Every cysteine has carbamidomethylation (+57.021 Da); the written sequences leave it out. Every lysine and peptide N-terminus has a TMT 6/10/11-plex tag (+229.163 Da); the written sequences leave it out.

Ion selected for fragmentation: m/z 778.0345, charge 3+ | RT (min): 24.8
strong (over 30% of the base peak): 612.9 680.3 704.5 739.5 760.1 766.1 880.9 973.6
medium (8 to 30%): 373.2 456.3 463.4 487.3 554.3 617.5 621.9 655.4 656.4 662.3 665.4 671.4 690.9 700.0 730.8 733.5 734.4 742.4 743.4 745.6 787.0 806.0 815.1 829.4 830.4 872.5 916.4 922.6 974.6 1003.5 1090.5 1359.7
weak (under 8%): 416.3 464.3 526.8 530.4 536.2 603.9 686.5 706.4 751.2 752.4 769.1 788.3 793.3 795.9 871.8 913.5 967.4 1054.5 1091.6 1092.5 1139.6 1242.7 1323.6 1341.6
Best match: SNVSSPATPTASSSSSTT[+79.9663]PTR
Chance of being right: 0.70
Could also be: SNVSSPATPTASSSSST[+79.9663]TPTR 0.05; SNVSSPATPTASSSSS[+79.9663]TTPTR 0.05; SNVSSPATPTASSSS[+79.9663]STTPTR 0.05
Positional isomers that this scan does not fully resolve.
From protein: TP53-binding protein 1 (TP53BP1, Q12888)
Location: 1631-1651
Organism: Homo sapiens
Annotation (top candidate): 373.2 y3, 456.3 y4-H3PO4, 487.3 b8++, 530.4 b3, 554.3 y4, 612.9 b11-H2O++, 617.5 b4, 621.9 b11++, 655.4 y5, 665.4 b12++, 671.4 y13-H2O++, 680.3 y13++, 686.5 b5-H2O, 700.0 b13-H2O++, 704.5 b5, 730.8 y14++, 742.4 y6, 745.6 parent-H3PO4+++, 752.4 b14++, 766.1 y16-H3PO4++ or y15++, 787.0 b15-H2O++, 795.9 b15++, 806.0 y16-H2O++, 815.1 y16++, 829.4 y7, 830.4 y7 isotope, 872.5 b7, 880.9 b17-H2O++, 916.4 y8, 973.6 b8, 974.6 b8 isotope, 1003.5 y9, 1090.5 y10, 1091.6 y10 isotope, 1242.7 b11, 1341.6 y13-H2O, 1359.7 y13

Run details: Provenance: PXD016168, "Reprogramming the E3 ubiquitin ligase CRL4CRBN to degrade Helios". Sample from Homo sapiens. Sample conditions: run type: fraction series; strain: Jurkat; material: cells; health: T-cell acute lymphoblastic leukemia cell line; time: 4 hours; tmt channels: vehicle (DMSO) x3, ALV1 1 µM, ALV2 1 µM; fraction: 20. The protease used was trypsin. Spectra were acquired by CID fragmentation; the instrument was Orbitrap Fusion Lumos. Fragment masses are of low resolution, good to about 0.5 m/z.